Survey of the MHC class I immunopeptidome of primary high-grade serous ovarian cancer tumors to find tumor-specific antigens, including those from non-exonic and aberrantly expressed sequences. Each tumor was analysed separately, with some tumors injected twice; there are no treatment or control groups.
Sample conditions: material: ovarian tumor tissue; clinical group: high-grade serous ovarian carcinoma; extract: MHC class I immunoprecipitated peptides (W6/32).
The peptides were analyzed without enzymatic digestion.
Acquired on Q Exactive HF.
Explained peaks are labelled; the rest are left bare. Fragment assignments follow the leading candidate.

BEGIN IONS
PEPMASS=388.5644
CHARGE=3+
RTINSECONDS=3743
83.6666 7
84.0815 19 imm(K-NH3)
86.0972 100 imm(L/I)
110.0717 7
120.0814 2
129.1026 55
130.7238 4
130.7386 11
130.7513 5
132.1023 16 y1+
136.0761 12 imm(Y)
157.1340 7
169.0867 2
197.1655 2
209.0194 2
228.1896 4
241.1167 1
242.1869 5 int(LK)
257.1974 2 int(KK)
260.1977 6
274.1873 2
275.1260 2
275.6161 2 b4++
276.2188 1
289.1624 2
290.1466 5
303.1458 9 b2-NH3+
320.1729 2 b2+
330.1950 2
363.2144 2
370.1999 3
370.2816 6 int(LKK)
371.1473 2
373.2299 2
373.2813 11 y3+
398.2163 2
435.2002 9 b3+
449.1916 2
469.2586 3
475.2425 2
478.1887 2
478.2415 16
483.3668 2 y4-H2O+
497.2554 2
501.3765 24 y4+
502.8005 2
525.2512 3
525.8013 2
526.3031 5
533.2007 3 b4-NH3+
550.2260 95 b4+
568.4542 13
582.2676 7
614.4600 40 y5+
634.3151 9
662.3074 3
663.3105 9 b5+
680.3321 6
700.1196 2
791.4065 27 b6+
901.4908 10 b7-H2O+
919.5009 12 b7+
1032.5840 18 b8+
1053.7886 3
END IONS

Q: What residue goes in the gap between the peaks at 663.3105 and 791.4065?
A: Delta = 128.0960; match: lysine (K) (residue mass 128.0950).

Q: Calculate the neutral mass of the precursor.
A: By the relation M = (m/z − 1.00728) × 3, M is 1162.671 Da.

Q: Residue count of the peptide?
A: 9 amino acid residues.

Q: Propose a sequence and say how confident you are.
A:
#1 YRDDLKKLL | almost certain, 99%

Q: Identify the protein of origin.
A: Protein S100-A8 (S100A8, P05109), residues 30 to 38.

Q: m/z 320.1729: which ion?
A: The annotation at m/z 320.1729 is b2+, which stands for the first 2 residues (YR), charge 1+.

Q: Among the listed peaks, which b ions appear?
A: b2, b3, b4, b5, b6, b7 and b8.